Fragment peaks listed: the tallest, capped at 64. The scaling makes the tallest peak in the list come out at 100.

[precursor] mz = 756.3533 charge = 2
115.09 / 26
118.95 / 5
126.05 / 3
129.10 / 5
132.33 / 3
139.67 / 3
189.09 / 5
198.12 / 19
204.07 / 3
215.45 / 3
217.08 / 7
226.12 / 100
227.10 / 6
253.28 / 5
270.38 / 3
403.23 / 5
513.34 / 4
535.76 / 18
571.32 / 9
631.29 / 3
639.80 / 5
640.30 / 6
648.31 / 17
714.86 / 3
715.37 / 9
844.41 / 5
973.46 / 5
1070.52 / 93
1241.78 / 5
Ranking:
1) SEPQPEEGSPAAGQK (prob. 99%)
PTMs: none
Elemental formula: C62H98N18O26
Intensity explained: 82%
Backbone bonds with an ion: 7 of 14
Protein: DNA (cytosine-5)-methyltransferase 3A (Dnmt3a, O88508)
Observed mass: 1510.692 Da
Order not shown by the fragments: S1-E2, P3-Q4, G8-S9, P10-A11, A12-K15
Identified fragments: 129.10 -> y1-H2O | 189.09 -> a2 | 198.12 -> internal PQ-CO | 217.08 -> b2 | 226.12 -> internal PQ | 227.10 -> internal EP | 403.23 -> y4 | 535.76 -> y11^2+ | 571.32 -> y6 | 639.80 -> y13-NH3^2+ | 640.30 -> y13-NH3^2+ 13C | 648.31 -> y13^2+ | 715.37 -> y8 | 844.41 -> y9 | 973.46 -> y10 | 1070.52 -> y11

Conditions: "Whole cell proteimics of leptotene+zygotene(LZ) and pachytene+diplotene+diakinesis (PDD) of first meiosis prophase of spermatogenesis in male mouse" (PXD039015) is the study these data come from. Taxonomy: Mus musculus. The protein sample was treated with trypsin for digestion. Instrument used: Q Exactive Plus. Fragmentation used: HCD.